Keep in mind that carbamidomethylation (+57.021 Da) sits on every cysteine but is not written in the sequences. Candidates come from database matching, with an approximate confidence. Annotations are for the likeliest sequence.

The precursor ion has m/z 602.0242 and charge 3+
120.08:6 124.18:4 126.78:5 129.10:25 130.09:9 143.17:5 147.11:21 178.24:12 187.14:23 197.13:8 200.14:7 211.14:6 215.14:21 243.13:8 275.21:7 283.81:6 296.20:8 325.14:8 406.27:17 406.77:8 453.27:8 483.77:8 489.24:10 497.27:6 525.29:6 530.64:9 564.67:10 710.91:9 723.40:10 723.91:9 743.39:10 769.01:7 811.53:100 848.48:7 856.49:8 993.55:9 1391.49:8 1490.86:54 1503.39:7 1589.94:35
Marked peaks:
147.11: y1 +K
811.53: y7
406.27: y7^2
1490.86: y13
1589.94: y14 +V
215.14: b2 +LT
743.39: b7
856.49: b8 +L
993.55: b9 +H
497.27: b9^2
723.40: b13^2
129.10: y1-H2O
130.09: y1-NH3
197.13: b2-H2O
296.20: b3-H2O
187.14: a2
200.14: internal AK
211.14: internal PL
243.13: internal LE
Proposed peptide: LTVAKDDLHPLLELVK (0.90)
Modifications: none; Mass error: +0.1 ppm; Share of listed intensity explained: 71%; Cleavages seen: 7 of 15; Measured neutral mass: 1803.051 Da; Residues whose order the peaks leave open: L1-T2, A4-D7, P10-E13, L14-V15

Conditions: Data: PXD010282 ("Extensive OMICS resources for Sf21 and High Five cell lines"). Organisms in this study: Spodoptera frugiperda and Trichoplusia ni. Sample conditions: strain: High Five; material: cells; extract: tryptic peptides, high pH reversed-phase prefractionated; method: MaxQuant Andromeda peak list, HCD FTMS. Protein digestion was performed with trypsin. The peak lists were processed by MaxQuant, which moves fragments of known charge to their 1+ m/z.